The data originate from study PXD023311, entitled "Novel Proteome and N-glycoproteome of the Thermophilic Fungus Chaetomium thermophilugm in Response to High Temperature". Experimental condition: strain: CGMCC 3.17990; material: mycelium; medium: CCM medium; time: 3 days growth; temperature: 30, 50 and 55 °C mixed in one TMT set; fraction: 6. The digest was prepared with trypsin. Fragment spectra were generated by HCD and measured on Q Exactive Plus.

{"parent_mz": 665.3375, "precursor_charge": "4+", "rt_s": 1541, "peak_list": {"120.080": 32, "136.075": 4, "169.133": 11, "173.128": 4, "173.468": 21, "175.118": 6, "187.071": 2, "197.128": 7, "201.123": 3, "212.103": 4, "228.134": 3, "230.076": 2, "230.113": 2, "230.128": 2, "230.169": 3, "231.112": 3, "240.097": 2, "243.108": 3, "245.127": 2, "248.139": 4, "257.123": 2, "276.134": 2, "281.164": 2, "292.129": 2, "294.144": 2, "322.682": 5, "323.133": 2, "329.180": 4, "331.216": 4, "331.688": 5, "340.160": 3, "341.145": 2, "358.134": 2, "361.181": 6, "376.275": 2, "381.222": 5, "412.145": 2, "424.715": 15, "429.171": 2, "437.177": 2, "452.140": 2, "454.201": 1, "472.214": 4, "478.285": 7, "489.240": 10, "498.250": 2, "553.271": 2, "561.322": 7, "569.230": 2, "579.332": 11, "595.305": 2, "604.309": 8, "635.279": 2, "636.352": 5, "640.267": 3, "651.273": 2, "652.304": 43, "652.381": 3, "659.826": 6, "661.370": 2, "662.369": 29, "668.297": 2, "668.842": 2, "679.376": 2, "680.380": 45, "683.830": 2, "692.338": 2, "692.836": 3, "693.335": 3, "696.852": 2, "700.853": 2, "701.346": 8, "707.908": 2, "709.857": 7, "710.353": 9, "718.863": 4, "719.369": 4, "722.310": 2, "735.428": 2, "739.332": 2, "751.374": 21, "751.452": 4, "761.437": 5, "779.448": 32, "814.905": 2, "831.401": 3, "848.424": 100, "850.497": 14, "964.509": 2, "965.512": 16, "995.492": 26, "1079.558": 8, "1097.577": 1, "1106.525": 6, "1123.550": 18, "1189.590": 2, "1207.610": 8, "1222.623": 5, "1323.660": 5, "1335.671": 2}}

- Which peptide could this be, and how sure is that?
  [TMT6plex]-TFTTVADNQQTVQFPVYQGER
How sure: almost certain
Other candidates: none close

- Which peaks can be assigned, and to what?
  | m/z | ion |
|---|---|
| 120.080 | imm(F) |
| 136.075 | imm(Y) |
| 169.133 | internal-PV-CO |
| 173.128 | internal-TV-CO |
| 175.118 | y1 |
| 187.071 | internal-AD |
| 197.128 | internal-PV |
| 201.123 | internal-TV |
| 212.103 | internal-QT-H2O |
| 228.134 | internal-VQ |
| 230.076 | internal-DN |
| 230.113 | internal-QT |
| 230.169 | intact tag |
| 243.108 | internal-NQ |
| 245.127 | internal-FP |
| 248.139 | internal-QF-CO |
| 257.123 | internal-QQ |
| 276.134 | internal-QF |
| 292.129 | internal-YQ |
| 329.180 | internal-QTV |
| 331.216 | b1 |
| 358.134 | internal-DNQ |
| 361.181 | y3 |
| 424.715 | y7 2+ |
| 429.171 | internal-ADNQ |
| 472.214 | y4-NH3 |
| 478.285 | b2 |
| 489.240 | y4 |
| 498.250 | y8 2+ |
| 553.271 | y9-H2O 2+ |
| 561.322 | b3-H2O |
| 579.332 | b3 |
| 635.279 | y5-NH3 |
| 652.304 | y5 |
| 652.381 | a4 |
| 662.369 | b4-H2O |
| 680.380 | b4 |
| 751.374 | y6 |
| 751.452 | a5 |
| 761.437 | b5-H2O |
| 779.448 | b5 |
| 831.401 | y7-NH3 |
| 848.424 | y7 |
| 965.512 | b7 |
| 995.492 | y8 |
| 1079.558 | b8 |
| 1106.525 | y9-NH3 |
| 1123.550 | y9 |
| 1207.610 | b9 |
| 1222.623 | y10 |
| 1323.660 | y11 |
| 1335.671 | b10 |

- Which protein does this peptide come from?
  Ribosome-associated molecular chaperone SSB1 (SSB1, G0SCU5, Chaetomium thermophilum), residues 432 to 452.

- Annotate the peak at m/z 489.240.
  m/z 489.240 is identified as y4, representing the last 4 residues (QGER), charge 1+.

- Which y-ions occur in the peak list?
  y1, y3, y4, y5, y6, y7, y8, y9, y10 and y11.

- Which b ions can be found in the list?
  b1, b2, b3, b4, b5, b7, b8, b9 and b10.